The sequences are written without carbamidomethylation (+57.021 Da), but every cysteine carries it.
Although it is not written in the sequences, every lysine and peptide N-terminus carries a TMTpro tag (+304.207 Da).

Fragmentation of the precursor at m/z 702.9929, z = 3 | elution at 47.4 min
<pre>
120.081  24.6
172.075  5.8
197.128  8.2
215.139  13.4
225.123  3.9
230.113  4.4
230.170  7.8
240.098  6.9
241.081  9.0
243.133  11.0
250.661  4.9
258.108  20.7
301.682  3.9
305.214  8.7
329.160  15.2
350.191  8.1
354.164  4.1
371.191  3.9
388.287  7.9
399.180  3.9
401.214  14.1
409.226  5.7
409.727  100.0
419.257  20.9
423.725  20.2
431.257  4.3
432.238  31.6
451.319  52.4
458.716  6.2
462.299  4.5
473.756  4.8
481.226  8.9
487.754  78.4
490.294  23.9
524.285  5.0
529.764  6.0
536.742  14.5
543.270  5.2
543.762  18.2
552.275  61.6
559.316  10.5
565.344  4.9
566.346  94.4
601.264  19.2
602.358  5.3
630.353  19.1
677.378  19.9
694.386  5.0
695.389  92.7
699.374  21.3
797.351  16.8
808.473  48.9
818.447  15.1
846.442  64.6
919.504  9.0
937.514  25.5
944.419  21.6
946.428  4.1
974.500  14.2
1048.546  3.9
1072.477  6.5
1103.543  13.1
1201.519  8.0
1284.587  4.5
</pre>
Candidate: NAS[+79.9663]AS[+79.9663]FQELEDK - 0.99
Theoretical neutral mass: 2105.9569 Da
Protein match: DnaJ homolog subfamily C member 2 (DNAJC2, Q99543)
Neutral mass: 2105.957 Da
Order taken from the database: S3-Q7
Ion assignments: y1 = 451.319, y2 = 566.346, y3 = 695.389, y4 = 808.473, y5 = 937.514, b1 = 419.257, b2 = 490.294, y3-H2O = 677.378, y5-H2O = 919.504, y6-NH3 = 1048.546, y6-H2O(2+) = 524.285, b3-H3PO4 = 559.316, b4-H3PO4 = 630.353, b5-H3PO4 = 797.351, b6-H3PO4 = 944.419, b7-H3PO4 = 1072.477, b8-H3PO4 = 1201.519, a2 = 462.299, int. EL-CO = 215.139, int. EL-H2O = 225.123, int. QE-CO = 230.113, int. QE-H2O = 240.098, int. EL = 243.133, int. QE = 258.108, int. QEL = 371.191, immonium F = 120.081, tag ion = 305.214

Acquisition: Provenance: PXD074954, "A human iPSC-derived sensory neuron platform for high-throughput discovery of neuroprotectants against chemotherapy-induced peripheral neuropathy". Sample organism: Homo sapiens. Experimental condition: run type: fraction series; extract: Fe-NTA phosphopeptide enrichment; fraction: 7. Peptides were generated by digestion with trypsin. Acquired on Orbitrap Ascend with HCD.